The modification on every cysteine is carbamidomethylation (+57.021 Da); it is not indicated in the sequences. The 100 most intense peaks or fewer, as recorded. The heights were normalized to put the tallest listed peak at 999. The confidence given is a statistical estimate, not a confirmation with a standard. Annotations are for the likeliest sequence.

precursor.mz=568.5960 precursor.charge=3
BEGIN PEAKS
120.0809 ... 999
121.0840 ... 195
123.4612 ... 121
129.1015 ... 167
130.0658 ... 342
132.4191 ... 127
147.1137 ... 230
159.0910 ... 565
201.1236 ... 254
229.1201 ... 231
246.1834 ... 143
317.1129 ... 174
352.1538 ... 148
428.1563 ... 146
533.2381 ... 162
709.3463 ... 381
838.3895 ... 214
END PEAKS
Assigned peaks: 147.1137: y1, 246.1834: y2, 709.3463: y6, 838.3895: y7, 533.2381: b4, 129.1015: y1-H2O, 120.0809: Imm-F, 159.0910: Imm-W, 121.0840: Imm-F 13C
Interpretation: M[Oxidation]KQEWFESNDFVK - 90%
Molecular formula: C77H110N18O24S
Monoisotopic mass: 1702.7661 Da
Precursor mass error: +0.0 ppm
Bonds covered: 5 of 12
Observed mass: 1702.766 Da
Stretches of unproven order: M1-E4, W5-F6, S8-F11

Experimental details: Biological source: Streptococcus pneumoniae TIGR4. Sample details: strain: TIGR4; material: purified 70S ribosome; genotype: wild type; extract: in-gel trypsin digest, three gel slices. The peptides come from proteins digested with trypsin. Analysis was carried out on Q Exactive HF.